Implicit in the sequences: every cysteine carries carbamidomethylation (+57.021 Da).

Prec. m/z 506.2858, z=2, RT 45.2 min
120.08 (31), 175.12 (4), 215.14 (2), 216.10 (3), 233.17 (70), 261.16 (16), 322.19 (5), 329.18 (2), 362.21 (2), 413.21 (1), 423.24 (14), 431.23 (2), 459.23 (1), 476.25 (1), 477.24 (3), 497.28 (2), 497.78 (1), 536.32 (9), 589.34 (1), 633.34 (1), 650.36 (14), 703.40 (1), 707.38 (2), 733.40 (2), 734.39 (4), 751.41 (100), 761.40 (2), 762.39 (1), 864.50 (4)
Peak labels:
120.08,immonium F
175.12,y1
215.14,internal-IT
216.10,internal-TN
233.17,a2
261.16,b2
322.19,y2
329.18,internal-ITN
362.21,b3
423.24,y3
459.23,b4-NH3
476.25,b4
497.28,precursor-H2O++
497.78,precursor-NH3++
536.32,y4
589.34,b5
633.34,y5-NH3
650.36,y5
733.40,y6-H2O
734.39,y6-NH3
751.41,y6
864.50,y7
Candidates, best first:
1. FITNLTFR, 0.99
Modified residues: none | Formula: C48H74N12O12 | Precursor error: +2.1 ppm | Share of listed intensity explained: 96% | Protein: Calcium-activated chloride channel regulator 2 (CLCA2, Q9UQC9) | Residues: 553-560 | Species: Homo sapiens | Observed mass: 1010.557 Da | Order taken from the database: none

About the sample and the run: Organism of origin: Homo sapiens. Fragmentation used: HCD.